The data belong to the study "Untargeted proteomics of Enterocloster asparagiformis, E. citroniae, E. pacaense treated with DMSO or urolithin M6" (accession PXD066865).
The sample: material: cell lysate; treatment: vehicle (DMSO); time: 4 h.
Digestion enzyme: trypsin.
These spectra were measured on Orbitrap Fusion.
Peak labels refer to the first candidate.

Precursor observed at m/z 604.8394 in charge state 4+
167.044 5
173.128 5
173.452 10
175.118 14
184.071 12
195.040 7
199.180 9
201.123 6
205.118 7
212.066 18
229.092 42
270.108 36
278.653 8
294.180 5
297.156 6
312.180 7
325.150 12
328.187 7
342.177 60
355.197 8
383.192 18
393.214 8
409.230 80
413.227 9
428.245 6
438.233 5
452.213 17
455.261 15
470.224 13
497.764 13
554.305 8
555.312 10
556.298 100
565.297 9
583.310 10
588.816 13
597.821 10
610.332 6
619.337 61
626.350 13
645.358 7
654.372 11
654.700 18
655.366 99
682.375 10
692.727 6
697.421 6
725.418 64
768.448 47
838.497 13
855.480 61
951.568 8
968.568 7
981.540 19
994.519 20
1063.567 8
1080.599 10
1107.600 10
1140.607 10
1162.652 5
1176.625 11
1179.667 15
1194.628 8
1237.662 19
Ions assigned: y1 +R 175.118; y2 +H 312.180; y3 +P 409.230; y3^2 205.118; y4 +F 556.298; y4^2 278.653; y5 +V 655.366; y5^2 328.187; y6 +L 768.448; y7 +S 855.480; y7^2 428.245; y8 +L 968.568; y10 +GD 1140.607; y11 +P 1237.662; y11^2 619.337; y11^3 413.227; y18^2 981.540; y18^3 654.700; b2 +NN 229.092; b3 +L 342.177; b4 +I 455.261; b10 1080.599; b11 +V 1179.667; y11-H2O^2 610.332; b2-NH3 212.066; b3-NH3 325.150; b4-NH3 438.233; b10-NH3 1063.567; b11-NH3 1162.652; int(LS-CO) 173.128; int(LS) 201.123; int(PGD) 270.108; int(DAVP) 383.192; int(PGDLS) 470.224; int(PTLKD) 555.312; int(PGDLSL) 583.310; int(PTLKDA) 626.350
Plausible peptides:
1. NNLIPTLKDAVPGDLSLVFPHR: 99%
Mass error: +0.4 ppm
Explained intensity: 74%
Cleavages seen: 14 of 21
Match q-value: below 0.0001